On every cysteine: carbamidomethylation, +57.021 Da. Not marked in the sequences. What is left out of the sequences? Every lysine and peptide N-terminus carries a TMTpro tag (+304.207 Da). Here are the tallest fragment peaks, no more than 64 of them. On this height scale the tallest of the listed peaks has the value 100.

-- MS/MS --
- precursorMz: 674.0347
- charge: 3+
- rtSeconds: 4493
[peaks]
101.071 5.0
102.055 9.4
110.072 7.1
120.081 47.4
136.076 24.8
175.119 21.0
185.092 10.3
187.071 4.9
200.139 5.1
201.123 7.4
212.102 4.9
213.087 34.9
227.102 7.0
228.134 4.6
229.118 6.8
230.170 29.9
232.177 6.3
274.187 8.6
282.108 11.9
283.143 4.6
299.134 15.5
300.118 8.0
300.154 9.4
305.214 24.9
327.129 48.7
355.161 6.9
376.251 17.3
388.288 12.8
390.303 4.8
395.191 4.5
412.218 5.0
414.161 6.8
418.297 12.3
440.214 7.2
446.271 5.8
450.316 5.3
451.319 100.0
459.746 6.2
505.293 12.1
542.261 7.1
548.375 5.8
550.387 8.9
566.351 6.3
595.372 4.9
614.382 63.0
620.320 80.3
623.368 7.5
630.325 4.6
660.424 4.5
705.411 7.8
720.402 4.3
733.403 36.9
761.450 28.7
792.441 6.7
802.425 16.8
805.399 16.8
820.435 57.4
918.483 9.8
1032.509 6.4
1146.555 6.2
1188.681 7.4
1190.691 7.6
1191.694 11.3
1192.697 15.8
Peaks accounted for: 451.319 -> y1, 614.382 -> y2, 761.450 -> y3, 376.251 -> b1, 505.293 -> b2, 620.320 -> b3, 733.403 -> b4, 820.435 -> b5, 1032.509 -> b7, 1146.555 -> b8, 802.425 -> b5-H2O, 705.411 -> a4, 792.441 -> a5, 185.092 -> int SP, 200.139 -> int NL-CO, 201.123 -> int IS, 213.087 -> int PD, 228.134 -> int NL, 229.118 -> int DI, 282.108 -> int SPD-H2O, 300.118 -> int SPD, 327.129 -> int PDN, 414.161 -> int SPDN, 440.214 -> int PDNL, 102.055 -> imm E, 120.081 -> imm F, 136.076 -> imm Y, 305.214 -> cleaved tag
Best match: AEDISPDNLFYK (confident)
Calculated monoisotopic mass: 2019.0810 Da
Cleavages seen: 10 of 11
Measured neutral mass: 2019.082 Da

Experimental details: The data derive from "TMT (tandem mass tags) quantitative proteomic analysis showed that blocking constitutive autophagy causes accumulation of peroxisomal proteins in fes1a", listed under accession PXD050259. Sampled organism(s): Arabidopsis thaliana. Conditions of this sample: material: seedlings; medium: MS solid medium. For digestion, trypsin was used. Mass spectrometer: Q Exactive HF. Fragmentation method: HCD.